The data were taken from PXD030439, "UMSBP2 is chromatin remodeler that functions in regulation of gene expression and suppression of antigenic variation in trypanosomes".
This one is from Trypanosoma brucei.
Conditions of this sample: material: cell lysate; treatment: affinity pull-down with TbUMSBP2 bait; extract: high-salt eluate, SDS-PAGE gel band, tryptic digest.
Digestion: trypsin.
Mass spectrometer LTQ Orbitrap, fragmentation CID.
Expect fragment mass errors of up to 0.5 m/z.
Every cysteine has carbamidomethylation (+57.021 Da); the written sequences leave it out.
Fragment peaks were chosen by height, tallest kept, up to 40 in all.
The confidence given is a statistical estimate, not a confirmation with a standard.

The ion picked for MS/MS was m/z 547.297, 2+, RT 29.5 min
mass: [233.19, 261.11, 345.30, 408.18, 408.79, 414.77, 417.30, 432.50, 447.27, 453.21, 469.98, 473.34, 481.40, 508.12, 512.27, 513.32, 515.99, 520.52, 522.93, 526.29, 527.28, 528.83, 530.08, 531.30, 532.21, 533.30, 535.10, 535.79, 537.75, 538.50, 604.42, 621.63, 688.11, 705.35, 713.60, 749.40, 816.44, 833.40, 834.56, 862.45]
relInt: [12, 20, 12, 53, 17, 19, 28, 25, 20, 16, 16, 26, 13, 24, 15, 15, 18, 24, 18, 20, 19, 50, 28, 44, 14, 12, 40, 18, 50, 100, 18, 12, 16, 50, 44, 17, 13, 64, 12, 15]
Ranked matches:
1. LFQTMQLGR (0.99)
Molecular formula: C48H80N14O13S | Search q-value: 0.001 | Residues the ladder does not order: L1-F2, G8-R9
Fragment matches:
233.19 → a(2)+
261.11 → b(2)+
345.30 → y(3)+
417.30 → y(7)++
473.34 → y(4)+
538.50 → prec-H2O++
604.42 → y(5)+
705.35 → y(6)+
749.40 → b(6)+
816.44 → y(7)-NH3+
833.40 → y(7)+
834.56 → y(7)+ isotope
862.45 → b(7)+